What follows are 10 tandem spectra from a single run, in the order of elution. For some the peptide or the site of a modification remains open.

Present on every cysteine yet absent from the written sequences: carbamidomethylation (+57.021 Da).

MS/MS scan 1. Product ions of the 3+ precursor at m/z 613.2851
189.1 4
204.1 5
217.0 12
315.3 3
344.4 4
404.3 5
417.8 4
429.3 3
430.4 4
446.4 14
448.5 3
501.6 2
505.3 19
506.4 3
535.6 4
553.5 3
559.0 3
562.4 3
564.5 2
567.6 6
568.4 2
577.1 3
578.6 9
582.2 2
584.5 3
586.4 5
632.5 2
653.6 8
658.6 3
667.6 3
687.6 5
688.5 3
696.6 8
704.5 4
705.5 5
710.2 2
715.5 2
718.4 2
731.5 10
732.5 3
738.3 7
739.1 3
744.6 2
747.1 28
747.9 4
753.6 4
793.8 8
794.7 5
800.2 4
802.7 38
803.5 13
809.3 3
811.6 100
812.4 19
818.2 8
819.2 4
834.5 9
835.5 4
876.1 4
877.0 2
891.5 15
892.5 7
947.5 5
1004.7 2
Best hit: SEETKENEGFT(-h2o)VTAEGK
Match confidence: tentative
Close rivals: SEETKENEGFTVT(-h2o)AEGK (doubtful)
Peak assignments (best match): 204.1: y2 +GK, 404.3: y4 +AE, 505.3: y5 +T, 834.5: y8 +FT(-h2o)V, 417.8: y8^2+, 891.5: y9 +G, 446.4: y9^2+, 632.5: y12^2+ +ENE, 696.6: y13^2+ +K, 747.1: y14^2+ +T, 811.6: y15^2+ +E, 876.1: y16^2+ +E, 217.0: b2 +SE, 947.5: b8, 802.7: y15-18^2+, 189.1: a2, 818.2: b15^2+ or b7, 506.4: y5 isotope, 835.5: y8 isotope, 892.5: y9 isotope

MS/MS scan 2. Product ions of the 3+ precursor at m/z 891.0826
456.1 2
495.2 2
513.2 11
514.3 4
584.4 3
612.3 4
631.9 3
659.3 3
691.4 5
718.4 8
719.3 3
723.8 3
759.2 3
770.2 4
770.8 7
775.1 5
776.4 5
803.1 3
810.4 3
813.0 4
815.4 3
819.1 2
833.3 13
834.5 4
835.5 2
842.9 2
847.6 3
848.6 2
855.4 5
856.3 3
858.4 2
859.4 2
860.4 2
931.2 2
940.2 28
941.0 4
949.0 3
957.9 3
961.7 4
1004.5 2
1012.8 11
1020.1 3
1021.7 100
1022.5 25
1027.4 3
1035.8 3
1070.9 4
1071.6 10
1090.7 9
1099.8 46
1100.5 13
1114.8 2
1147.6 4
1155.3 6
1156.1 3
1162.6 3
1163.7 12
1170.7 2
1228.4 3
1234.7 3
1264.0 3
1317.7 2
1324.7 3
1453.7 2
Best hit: ESEQGVYTCTAQGIWKN(deam)EQKGEK
Match confidence: tentative
Close rivals: ESEQGVYTCTAQGIWKNEQ(deam)KGEK (tentative)
Peak assignments (best match): 718.4: y6, 833.3: y7 +N(deam), 961.7: y8 +K, 1147.6: y9 +W, 1317.7: y11 +GI, 659.3: y11^2+, 940.2: y16^2+, 1021.7: y17^2+ +Y, 1099.8: y19^2+ +GV, 1163.7: y20^2+ +Q, 815.4: y7-18, 1090.7: y19-18^2+, 513.2: b5-18, 612.3: b6-18, 1012.8: y17-18^2+ or y17-17^2+, 719.3: y6 isotope, 834.5: y7 isotope

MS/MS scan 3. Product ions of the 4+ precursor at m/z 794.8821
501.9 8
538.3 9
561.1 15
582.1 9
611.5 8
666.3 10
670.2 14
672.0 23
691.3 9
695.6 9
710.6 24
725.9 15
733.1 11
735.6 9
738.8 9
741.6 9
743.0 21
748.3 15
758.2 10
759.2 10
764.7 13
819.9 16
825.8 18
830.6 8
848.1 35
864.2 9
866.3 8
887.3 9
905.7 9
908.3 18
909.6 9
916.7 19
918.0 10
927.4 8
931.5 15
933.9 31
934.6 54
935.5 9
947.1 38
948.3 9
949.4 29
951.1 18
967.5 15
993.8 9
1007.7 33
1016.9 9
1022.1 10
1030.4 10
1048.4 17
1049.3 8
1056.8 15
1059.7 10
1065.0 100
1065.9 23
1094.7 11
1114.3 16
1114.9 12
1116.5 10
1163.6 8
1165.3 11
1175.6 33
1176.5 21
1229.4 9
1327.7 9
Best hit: LYHSEAFTVN(deam)FGDTEEAKKQINDYVEK
Match confidence: leaning
Close rivals: LYHSEAFTVNFGDTEEAKKQIN(deam)DYVEK (doubtful); LYHSEAFTVNFGDTEEAKKQ(deam)INDYVEK (doubtful)
Peak assignments (best match): 538.3: y4, 848.1: y14^2+, 905.7: y15^2+ +D, 933.9: y16^2+ +G, 1007.7: y17^2+ +F, 1065.0: y18^2+ +N(deam), 1165.3: y20^2+ +TV, 949.4: b8, 1048.4: b9 +V, 1163.6: b10 +N(deam), 931.5: b8-18, 1030.4: b9-18, 1049.3: b9 isotope

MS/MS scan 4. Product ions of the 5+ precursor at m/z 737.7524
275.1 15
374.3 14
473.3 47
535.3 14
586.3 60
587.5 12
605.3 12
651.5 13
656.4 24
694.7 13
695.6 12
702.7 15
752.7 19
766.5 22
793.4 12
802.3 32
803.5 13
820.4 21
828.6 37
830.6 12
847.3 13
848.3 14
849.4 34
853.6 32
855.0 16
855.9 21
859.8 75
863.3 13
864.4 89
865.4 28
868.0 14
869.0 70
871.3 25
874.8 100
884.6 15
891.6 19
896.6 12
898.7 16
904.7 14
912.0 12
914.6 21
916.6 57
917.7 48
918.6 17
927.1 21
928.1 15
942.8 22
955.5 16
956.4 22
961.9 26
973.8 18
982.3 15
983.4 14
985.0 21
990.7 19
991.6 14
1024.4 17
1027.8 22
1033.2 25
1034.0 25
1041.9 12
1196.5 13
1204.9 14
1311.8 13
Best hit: N(deam)VQFNYPHTSVTDVTQNNFHNYFGGSEIVVAGK
Match confidence: tentative
Close rivals: NVQFN(deam)YPHTSVTDVTQNNFHNYFGGSEIVVAGK (doubtful); NVQ(deam)FNYPHTSVTDVTQNNFHNYFGGSEIVVAGK (doubtful); NVQFNYPHTSVTDVTQ(deam)NNFHNYFGGSEIVVAGK (doubtful)
Peak assignments (best match): 275.1: y3 +AGK, 374.3: y4 +V, 473.3: y5 +V, 586.3: y6 +I, 859.8: y9 +GSE, 916.6: y10 +G, 927.1: y17^2+, 1041.9: y19^2+ +TQ, 864.4: b7, 752.7: b13^2+, 1311.8: b22^2+, 874.8: b22^3+, 961.9: b25^3+ +FGG, 1034.0: b27^3+ +SE, 847.3: b7-17, 802.3: y8 or b14^2+, 973.8: y27^3+ or b17^2+, 587.5: y6 isotope, 865.4: b7 isotope

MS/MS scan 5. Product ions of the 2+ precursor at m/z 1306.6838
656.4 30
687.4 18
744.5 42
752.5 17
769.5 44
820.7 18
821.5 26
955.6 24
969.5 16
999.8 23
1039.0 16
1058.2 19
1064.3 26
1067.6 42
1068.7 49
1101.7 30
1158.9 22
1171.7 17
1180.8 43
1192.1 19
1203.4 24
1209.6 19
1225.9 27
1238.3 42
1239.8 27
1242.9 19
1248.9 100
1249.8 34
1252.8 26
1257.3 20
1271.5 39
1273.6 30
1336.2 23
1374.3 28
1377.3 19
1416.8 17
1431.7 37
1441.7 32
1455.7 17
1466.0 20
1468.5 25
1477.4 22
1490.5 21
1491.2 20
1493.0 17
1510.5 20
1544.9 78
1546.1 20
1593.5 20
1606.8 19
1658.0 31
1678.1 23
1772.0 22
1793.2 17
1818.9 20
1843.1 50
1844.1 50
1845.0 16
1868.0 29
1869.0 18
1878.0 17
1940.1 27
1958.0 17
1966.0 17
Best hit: NFVASHIANILNSEELDIQDLKK isolated at M+1
Match confidence: leaning
Close rivals: NFVASHIAN(deam)ILNSEELDIQDLKK (doubtful)
Peak assignments (best match): 744.5: y6, 1101.7: y9 +ELD, 1431.7: y12 +NSE, 1544.9: y13 +L, 1658.0: y14 +I, 1772.0: y15 +N, 1843.1: y16 +A, 656.4: b6, 769.5: b7 +I, 1067.6: b10 +ANI, 1180.8: b11 +L, 1868.0: b17, 955.6: y8-17, 752.5: b7-17, 820.7: b15^2+ or y14-18^2+, 1546.1: y13 isotope, 1844.1: y16 isotope, 1869.0: b17 isotope

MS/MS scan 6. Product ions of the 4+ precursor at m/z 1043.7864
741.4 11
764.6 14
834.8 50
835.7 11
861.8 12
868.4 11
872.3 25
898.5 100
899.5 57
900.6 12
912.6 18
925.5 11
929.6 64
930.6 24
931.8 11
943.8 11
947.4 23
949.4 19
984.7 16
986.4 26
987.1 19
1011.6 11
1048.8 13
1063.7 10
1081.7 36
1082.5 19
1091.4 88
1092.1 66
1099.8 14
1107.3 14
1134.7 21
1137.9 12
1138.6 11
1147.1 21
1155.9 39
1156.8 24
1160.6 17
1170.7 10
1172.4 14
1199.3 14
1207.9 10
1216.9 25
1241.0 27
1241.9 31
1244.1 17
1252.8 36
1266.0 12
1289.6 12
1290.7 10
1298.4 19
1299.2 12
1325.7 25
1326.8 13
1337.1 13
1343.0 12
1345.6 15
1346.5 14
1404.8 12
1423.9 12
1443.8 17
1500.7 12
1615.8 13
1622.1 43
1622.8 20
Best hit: ILDDLSPRDQFN(deam)LIVFSTEATQWRPSLVPASAENVNK
Match confidence: doubtful
Close rivals: ILDDLSPRDQFNLIVFSTEATQWRPSLVPASAENVNK isolated at M+1 (doubtful); ILDDLSPRDQ(deam)FNLIVFSTEATQWRPSLVPASAENVNK (doubtful); ILDDLSPR(cit)DQFNLIVFSTEATQWRPSLVPASAENVNK (doubtful)
Peak assignments (best match): 929.6: y9, 1325.7: y13, 741.4: y14^2+ +R, 834.8: y15^2+ +W, 898.5: y16^2+ +Q, 984.7: y18^2+ +AT, 1099.8: y20^2+ +TE, 1216.9: y22^2+ +FS, 1138.6: b20^2+, 1622.1: b28^2+, 1011.6: y10-17 or b26^3+, 930.6: y9 isotope, 1326.8: y13 isotope

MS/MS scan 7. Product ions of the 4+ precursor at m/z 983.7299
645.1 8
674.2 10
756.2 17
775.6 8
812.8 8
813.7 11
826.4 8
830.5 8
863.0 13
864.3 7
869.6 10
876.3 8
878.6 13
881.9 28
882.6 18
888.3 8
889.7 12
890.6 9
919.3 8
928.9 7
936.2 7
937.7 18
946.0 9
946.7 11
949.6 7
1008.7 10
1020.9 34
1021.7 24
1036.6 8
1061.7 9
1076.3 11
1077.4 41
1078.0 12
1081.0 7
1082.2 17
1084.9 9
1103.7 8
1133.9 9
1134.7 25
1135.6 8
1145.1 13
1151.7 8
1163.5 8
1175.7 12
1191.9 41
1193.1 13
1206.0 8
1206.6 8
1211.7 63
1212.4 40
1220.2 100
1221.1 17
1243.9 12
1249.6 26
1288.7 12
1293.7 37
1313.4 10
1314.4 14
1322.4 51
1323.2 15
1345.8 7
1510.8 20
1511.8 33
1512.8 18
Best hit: NAIGGKFPLYNLGFGNNLNYN(deam)FLENMALENHGFAR isolated at M+1
Match confidence: tentative
Close rivals: NAIGGKFPLYNLGFGN(deam)NLNYNFLEN(deam)MALENHGFAR (doubtful); NAIGGKFPLYNLGFGN(deam)NLN(deam)YNFLENMALENHGFAR (doubtful); NAIGGKFPLYNLGFGNN(deam)LNYNFLEN(deam)MALENHGFAR (doubtful)
Peak assignments (best match): 830.5: y7, 1020.9: y17^2+, 1077.4: y18^2+ +L, 1134.7: y19^2+ +N, 1191.9: y20^2+ +N, 1220.2: y21^2+ +G, 1293.7: y22^2+ +F, 863.0: y22^3+, 1322.4: y23^2+ +G, 1082.2: y28^3+, 1211.7: y32^3+, 1249.6: y33^3+ +I, 1061.7: b10, 1175.7: b11 +N, 1288.7: b12 +L, 645.1: b12^2+, 1345.8: b13 +G, 775.6: b15^2+ +FG, 889.7: b17^2+ +NN, 946.0: b18^2+ +L, 1084.9: b20^2+ +NY, 1206.6: b22-18^2+

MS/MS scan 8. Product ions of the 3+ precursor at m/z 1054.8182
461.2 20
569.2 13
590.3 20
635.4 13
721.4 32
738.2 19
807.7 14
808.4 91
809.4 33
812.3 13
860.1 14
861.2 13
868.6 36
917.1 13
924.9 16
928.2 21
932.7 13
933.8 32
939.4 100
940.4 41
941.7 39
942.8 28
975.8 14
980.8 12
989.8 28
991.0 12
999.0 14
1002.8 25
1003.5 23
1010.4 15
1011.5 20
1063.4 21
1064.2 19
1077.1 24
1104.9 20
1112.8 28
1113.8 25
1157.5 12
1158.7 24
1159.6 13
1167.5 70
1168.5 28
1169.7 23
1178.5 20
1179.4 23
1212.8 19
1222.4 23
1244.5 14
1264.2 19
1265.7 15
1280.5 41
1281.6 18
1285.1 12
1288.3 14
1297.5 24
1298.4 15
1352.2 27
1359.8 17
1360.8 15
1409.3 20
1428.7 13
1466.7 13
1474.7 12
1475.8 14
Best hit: FPLYNLGFGHNVDFNFLEVMSMENN(deam)GR
Match confidence: leaning
Close rivals: FPLYNLGFGHNVDFNFLEVMSMEN(deam)NGR (doubtful)
Peak assignments (best match): 461.2: y4, 590.3: y5 +E, 721.4: y6 +M, 808.4: y7 +S, 939.4: y8 +M, 1167.5: y10 +EV, 1280.5: y11 +L, 1179.4: y20^2+, 635.4: b5, 1359.8: b12, 1474.7: b13 +D, 868.6: b15^2+ +FN, 1063.4: b18^2+ +FLE, 1112.8: b19^2+ +V, 1212.8: b21-18^2+, 809.4: y7 isotope, 940.4: y8 isotope, 1168.5: y10 isotope, 1281.6: y11 isotope, 1360.8: b12 isotope, 1475.8: b13 isotope

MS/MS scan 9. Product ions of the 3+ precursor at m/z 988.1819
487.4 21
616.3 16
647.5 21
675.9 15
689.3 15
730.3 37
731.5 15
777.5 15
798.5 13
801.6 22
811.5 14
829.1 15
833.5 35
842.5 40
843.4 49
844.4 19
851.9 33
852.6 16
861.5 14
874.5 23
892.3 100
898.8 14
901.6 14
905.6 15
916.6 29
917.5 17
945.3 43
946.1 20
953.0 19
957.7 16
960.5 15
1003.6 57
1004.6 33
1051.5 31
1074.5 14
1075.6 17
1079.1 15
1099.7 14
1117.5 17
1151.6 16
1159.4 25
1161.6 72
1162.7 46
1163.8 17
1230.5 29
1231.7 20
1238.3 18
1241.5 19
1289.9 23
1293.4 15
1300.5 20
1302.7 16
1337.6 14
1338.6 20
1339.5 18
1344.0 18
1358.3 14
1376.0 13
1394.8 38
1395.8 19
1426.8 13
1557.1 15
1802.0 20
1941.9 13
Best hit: LWAYLTIQQLLEQ(deam)TVSASDADQQALR
Match confidence: leaning
Close rivals: LWAYLTIQ(deam)QLLEQTVSASDADQQALR (doubtful); LWAYLTIQQ(deam)LLEQTVSASDADQQALR (doubtful)
Peak assignments (best match): 487.4: y4, 916.6: y8, 1003.6: y9 +S, 1074.5: y10 +A, 1161.6: y11 +S, 1051.5: y19^2+, 647.5: b5, 861.5: b7 +TI, 1344.0: b11, 851.9: b14^2+ +EQ(deam)T, 1802.0: b15 +V, 901.6: b15^2+, 945.3: b16^2+ +S, 1302.7: b23^2+, 1338.6: b24^2+ +A, 1394.8: b25^2+ +L, 843.4: b14-18^2+, 833.5: a7, 917.5: y8 isotope, 1004.6: y9 isotope, 1162.7: y11 isotope

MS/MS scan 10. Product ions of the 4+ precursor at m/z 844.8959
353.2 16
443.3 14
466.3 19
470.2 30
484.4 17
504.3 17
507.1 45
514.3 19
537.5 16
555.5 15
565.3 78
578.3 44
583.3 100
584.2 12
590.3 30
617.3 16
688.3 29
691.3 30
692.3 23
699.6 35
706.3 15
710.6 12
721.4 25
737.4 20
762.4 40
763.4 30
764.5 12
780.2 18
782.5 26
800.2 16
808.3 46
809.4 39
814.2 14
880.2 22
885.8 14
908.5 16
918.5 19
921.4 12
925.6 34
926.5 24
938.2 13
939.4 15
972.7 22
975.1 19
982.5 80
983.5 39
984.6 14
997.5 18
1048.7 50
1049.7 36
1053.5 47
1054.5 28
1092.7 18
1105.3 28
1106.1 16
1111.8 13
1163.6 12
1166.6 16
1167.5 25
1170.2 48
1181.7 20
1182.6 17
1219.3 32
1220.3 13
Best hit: GRFPLYNLGFGHN(deam)VDFNFLEVMSMENN(deam)GR
Match confidence: doubtful
Close rivals: GRFPLYN(deam)LGFGHNVDFNFLEVMSMENN(deam)GR (doubtful); GRFPLYNLGFGHNVDFN(deam)FLEVMSMENN(deam)GR (doubtful); GRFPLYNLGFGHNVDFNFLEVMSMEN(deam)NGR isolated at M+1 (doubtful)
Peak assignments (best match): 590.3: y5, 721.4: y6 +M, 808.3: y7 +S, 939.4: y8 +M, 470.2: y8^2+, 1167.5: y10 +EV, 583.3: b10^2+, 918.5: b16^2+, 1170.2: b20^2+, 443.3: y4-18, 921.4: y8-18

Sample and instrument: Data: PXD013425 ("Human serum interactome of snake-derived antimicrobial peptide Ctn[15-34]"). Sampled organism(s): Homo sapiens. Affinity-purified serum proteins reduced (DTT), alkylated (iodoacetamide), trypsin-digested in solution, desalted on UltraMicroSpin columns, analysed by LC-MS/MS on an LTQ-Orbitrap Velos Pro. For digestion, trypsin was used. Spectra from LTQ Orbitrap Velos, fragmentation method CID. Fragment m/z values are accurate only to about 0.5.